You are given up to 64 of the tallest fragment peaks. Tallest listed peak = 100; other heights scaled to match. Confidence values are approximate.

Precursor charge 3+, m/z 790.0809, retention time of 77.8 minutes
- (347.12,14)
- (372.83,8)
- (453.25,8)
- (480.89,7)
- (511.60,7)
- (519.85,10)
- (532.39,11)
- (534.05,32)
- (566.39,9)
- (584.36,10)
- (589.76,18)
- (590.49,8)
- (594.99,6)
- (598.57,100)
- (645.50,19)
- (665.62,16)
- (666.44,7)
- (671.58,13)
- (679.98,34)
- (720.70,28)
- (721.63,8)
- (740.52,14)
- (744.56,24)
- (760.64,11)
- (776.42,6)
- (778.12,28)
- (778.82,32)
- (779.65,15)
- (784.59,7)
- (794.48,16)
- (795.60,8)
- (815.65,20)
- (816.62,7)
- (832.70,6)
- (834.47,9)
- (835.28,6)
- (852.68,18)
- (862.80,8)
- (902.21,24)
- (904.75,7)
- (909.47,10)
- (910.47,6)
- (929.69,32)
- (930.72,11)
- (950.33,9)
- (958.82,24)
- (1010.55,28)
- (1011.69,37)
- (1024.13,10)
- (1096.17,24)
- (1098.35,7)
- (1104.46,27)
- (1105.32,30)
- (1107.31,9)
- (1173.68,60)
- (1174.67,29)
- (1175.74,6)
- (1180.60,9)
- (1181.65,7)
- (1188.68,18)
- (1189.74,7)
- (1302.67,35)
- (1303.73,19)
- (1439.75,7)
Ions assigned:
- 453.25: y3 +MFR
- 566.39: y4 +L
- 794.48: y6 +EV
- 909.47: y7 +D
- 1010.55: y8 +T
- 1173.68: y9 +Y
- 1302.67: y10 +E
- 1439.75: y11 +H
- 720.70: y11^2+
- 480.89: y11^3+
- 862.80: y14^2+ +VAN
- 532.39: b2 +[+304.2071]-QV
- 645.50: b3 +L
- 744.56: b4 +V
- 372.83: b4^2+
- 815.65: b5 +A
- 929.69: b6 +N
- 534.05: b7^2+ +H
- 598.57: b8^2+ +E
- 679.98: b9^2+ +Y
- 852.68: b12^2+ +TDE
- 902.21: b13^2+ +V
- 958.82: b14^2+ +L
- 1024.13: b15^2+ +M
- 776.42: y6-H2O
- 795.60: y6 isotope
- 816.62: b5 isotope
- 910.47: y7 isotope
- 930.72: b6 isotope
- 1174.67: y9 isotope
- 1303.73: y10 isotope
Peptide matches:
1. [+304.2071]-QVLVANHEYTDEVLMFR: firm, 99%
Formula: C100[13C]7H167N25[15N]2O31S
Calculated monoisotopic mass: 2367.2218 Da
Share of listed intensity explained: 60%
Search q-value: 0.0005
Source protein: Phosphatase (DEJ46_20410, A0A5P2B2Q0)
Protein positions: 170-186
Species: Streptomyces venezuelae
Measured neutral mass: 2367.221 Da
Order not shown by the fragments: Q1-V2, F16-R17

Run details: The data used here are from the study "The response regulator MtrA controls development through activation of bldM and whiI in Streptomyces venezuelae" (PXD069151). The specimen is from Streptomyces venezuelae. Sample conditions: strain: NRRL B-65442; material: mycelium from agar colonies; time: 5 days; mixed channels: wild type and mtrA deletion, each on MYM agar and R2YE agar; genome: NZ_CP018074.1. Peptides were produced with trypsin as the protease. MS/MS on Orbitrap Eclipse, fragmentation by CID. Fragment m/z values are accurate only to about 0.5.